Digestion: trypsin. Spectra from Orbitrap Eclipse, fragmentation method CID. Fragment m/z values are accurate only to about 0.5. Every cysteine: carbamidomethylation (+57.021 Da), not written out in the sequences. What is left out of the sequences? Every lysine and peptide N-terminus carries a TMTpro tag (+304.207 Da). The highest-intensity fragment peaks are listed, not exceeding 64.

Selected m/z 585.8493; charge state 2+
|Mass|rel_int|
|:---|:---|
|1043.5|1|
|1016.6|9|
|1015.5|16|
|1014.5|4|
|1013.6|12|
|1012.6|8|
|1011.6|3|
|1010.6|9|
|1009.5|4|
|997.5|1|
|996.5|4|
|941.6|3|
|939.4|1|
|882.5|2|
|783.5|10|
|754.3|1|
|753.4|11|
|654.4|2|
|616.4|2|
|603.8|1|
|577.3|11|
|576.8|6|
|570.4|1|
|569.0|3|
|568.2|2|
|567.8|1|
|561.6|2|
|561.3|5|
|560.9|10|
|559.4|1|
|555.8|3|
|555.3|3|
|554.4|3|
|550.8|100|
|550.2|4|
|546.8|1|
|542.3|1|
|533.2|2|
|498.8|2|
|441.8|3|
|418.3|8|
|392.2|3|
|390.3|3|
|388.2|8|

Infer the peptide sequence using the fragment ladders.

The neutral mass is 1169.684 Da for the 2+ precursor at m/z 585.8493.

b ions: N-terminus first, starting mass one proton (1.007):
b1 418.3: +417.3 = L/I with the terminal +304.21
b2 555.3: +137.0 = H
b3 654.4: +99.1 = V
b4 783.5: +129.1 = E
b5 882.5: +99.0 = V
b6 996.5: +114.0 = N
Interval from the last b ion to the full peptide (MH+ less H2O): 156.2 = R

Spectrum assigned to IHVEVNR (calc. 1169.684 Da). Telling L from I takes more than these masses.

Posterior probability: 0.99
Explained peaks:
m/z 388.2: y3
m/z 390.3: a1
m/z 392.2: b4(2+)
m/z 418.3: b1
m/z 498.8: b6(2+)
m/z 555.3: b2
m/z 576.8: prec-18(2+)
m/z 654.4: b3
m/z 753.4: y6
m/z 754.3: y6+i
m/z 783.5: b4
m/z 882.5: b5
m/z 996.5: b6
m/z 997.5: b6+i